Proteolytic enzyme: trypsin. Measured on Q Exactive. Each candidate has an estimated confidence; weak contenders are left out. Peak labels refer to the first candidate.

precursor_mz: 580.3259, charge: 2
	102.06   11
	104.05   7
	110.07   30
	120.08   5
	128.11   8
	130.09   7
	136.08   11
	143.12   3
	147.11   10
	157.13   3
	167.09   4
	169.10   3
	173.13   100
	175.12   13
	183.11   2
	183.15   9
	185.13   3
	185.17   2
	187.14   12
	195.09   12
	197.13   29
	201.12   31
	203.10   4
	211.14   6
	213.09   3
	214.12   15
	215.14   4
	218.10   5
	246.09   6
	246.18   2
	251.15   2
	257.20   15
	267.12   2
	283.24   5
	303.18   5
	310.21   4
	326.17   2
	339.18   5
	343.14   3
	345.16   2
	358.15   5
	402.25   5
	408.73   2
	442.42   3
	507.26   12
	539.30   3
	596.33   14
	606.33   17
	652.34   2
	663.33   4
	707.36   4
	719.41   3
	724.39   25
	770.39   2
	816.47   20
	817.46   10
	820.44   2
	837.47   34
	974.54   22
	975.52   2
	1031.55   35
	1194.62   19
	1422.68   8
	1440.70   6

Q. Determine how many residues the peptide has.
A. Its length is 10 residues.

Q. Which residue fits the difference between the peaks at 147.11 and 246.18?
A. The gap is 99.07, which matches valine (V), residue mass 99.07.

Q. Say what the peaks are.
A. 147.11: y1, 246.18: y2, 507.26: y4, 606.33: y5, 719.41: y6, 816.47: y7, 408.73: y7++, 215.14: b2, 130.09: y1-NH3, 197.13: b2-H2O, 326.17: b3-H2O, 187.14: a2, 102.06: imm E

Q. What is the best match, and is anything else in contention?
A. LTEPIVC(+57.02)TVK, 0.99
Likely also present: SIVNMYGHLQGHVQR (3+, m/z 580.30): 175.12: y1, 201.12: b2, 303.18: y2, 402.25: y3, 596.33: y5, 724.39: y6, 837.47: y7, 974.54: y8, 1194.62: y10